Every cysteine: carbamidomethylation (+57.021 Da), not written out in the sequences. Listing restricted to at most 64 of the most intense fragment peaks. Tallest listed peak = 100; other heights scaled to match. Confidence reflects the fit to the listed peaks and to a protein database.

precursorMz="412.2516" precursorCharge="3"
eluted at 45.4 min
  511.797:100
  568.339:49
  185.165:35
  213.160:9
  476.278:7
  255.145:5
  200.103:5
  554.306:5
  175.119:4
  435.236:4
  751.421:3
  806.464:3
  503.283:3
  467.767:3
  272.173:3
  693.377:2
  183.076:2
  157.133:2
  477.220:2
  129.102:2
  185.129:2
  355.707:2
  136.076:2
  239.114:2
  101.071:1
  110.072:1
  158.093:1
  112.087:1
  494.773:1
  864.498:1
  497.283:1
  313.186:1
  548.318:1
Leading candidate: VLAQLRGPQPR [99%]
Modifications: none; Error: +1.9 ppm; Intensity explained: 92%; Backbone bonds with an ion: 8 of 10; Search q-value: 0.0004; Protein: Seizure 6-like protein 2 (Sez6l2, Q4V9Z5); Position in protein: 592-602; Protein's organism: Mus musculus; Precursor neutral mass: 1233.733 Da
Peak labels:
| m/z | ion |
|---|---|
| 101.071 | immonium Q |
| 112.087 | immonium R-NH3 |
| 157.133 | internal-LA-CO |
| 158.093 | y1-NH3 |
| 175.119 | y1 |
| 185.129 | internal-LA |
| 185.165 | a2 |
| 200.103 | internal-AQ |
| 213.160 | b2 |
| 255.145 | y2-NH3 |
| 272.173 | y2 |
| 313.186 | internal-LAQ |
| 355.707 | y6++ |
| 467.767 | y8-NH3++ |
| 476.278 | y8++ |
| 497.283 | y4 |
| 503.283 | y9-NH3++ |
| 511.797 | y9++ |
| 554.306 | y5 |
| 568.339 | y10++ |
| 693.377 | y6-NH3 |
| 806.464 | y7-NH3 |

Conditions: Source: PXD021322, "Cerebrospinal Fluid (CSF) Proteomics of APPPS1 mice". The sample was sourced from Mus musculus. Experimental condition: material: cerebrospinal fluid; time: adult. The digesting enzyme was trypsin. Precursors were fragmented using HCD; instrument: Q Exactive.